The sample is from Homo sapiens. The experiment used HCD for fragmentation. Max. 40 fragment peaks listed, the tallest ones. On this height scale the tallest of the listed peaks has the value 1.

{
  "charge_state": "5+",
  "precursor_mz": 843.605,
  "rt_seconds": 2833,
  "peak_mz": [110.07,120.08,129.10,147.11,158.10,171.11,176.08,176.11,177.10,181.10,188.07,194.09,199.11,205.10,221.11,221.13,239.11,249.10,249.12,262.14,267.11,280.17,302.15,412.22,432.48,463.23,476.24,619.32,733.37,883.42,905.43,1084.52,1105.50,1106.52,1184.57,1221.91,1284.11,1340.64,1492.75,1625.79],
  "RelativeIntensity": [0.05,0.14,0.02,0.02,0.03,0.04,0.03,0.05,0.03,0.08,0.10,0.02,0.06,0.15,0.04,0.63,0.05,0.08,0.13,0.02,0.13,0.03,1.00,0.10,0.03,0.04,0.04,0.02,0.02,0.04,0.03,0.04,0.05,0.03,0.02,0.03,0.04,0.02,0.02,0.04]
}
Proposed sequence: (ac)-NNEWHDAVSRKTFPTVNPSTGEVIC(cam)QVAEGDKEDVDK, probability 0.60 or none of these, probability 0.40
Observed mass: 4212.989 Da
Peak annotations:
  147.11 y1
  262.14 y2
  476.24 y4
  733.37 y6
  905.43 y8
  1105.50 y10
  129.10 y1-18
  110.07 imm(H)
  120.08 imm(F)